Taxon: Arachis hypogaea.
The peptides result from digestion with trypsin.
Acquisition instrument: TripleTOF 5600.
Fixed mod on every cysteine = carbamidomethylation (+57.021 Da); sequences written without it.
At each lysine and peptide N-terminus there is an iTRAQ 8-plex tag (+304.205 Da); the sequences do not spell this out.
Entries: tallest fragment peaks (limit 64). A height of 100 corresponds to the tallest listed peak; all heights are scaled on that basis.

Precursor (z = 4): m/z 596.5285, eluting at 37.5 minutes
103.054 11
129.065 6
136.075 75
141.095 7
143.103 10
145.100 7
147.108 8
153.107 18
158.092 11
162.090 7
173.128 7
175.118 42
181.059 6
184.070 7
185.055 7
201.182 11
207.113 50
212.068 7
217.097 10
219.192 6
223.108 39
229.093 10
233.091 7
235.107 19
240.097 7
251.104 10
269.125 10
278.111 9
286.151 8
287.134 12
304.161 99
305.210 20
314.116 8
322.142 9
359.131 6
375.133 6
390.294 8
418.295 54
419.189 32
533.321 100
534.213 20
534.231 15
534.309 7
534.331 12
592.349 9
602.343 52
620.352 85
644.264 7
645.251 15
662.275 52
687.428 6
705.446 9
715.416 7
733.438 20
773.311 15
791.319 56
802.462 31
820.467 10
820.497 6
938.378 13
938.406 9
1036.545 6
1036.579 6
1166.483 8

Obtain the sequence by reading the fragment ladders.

From precursor m/z 596.5285 and charge 4+, the neutral mass comes to 2382.085 Da.

From the C-terminus, the y series, with water plus one proton (19.018) as its origin:
y1 175.118: +156.100 = R
y2 304.161: +129.043 = E
y3 419.189: +115.028 = D
y4 534.213: +115.024 = D
y5 662.275: +128.062 = Q
y6 791.319: +129.044 = E
y7 938.378: +147.059 = F
y9 1166.483: +228.105 = tentatively D + L/I, or E + V, or M + P, or N + N, order unknown
Intact peptide (MH+) less the final y ion: 1216.61 = a gap, not read here

b series (read from the N-terminus; start 1.007, a proton):
b1 418.295: +417.288 = L/I with the terminal +304.21
b2 533.321: +115.026 = D
b3 620.352: +87.031 = S
b4 733.438: +113.086 = L/I
b5 820.467: +87.029 = S

Joining the ladders at b 820.467 and y 1166.483: 397.15 = a gap, not read here

Putting the steps together: LDSLS{397.15}{228.105}FEQDDER. This is not a full sequence. Read L as L or I.

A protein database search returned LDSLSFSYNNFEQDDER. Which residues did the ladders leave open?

Gap 397.15 -> FSY (397.164)
Gap 228.105 -> NN (228.086)
The whole peptide comes to 2382.092 Da, against 2382.085 measured.

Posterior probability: 0.99
Fragment assignments: 175.118 -> y1; 304.161 -> y2; 419.189 -> y3; 534.213 -> y4; 662.275 -> y5; 791.319 -> y6; 938.378 -> y7; 1166.483 -> y9; 418.295 -> b1; 533.321 -> b2; 620.352 -> b3; 733.438 -> b4; 820.467 -> b5; 158.092 -> y1-NH3; 286.151 -> y2-H2O; 287.134 -> y2-NH3; 644.264 -> y5-H2O; 645.251 -> y5-NH3; 773.311 -> y6-H2O; 602.343 -> b3-H2O; 715.416 -> b4-H2O; 802.462 -> b5-H2O; 1036.545 -> b7-H2O; 390.294 -> a1; 592.349 -> a3; 705.446 -> a4; 207.113 -> int SF-CO; 217.097 -> int SF-H2O; 229.093 -> int NN; 235.107 -> int SF; 278.111 -> int YN; 136.075 -> imm(Y); 305.210 -> tag ion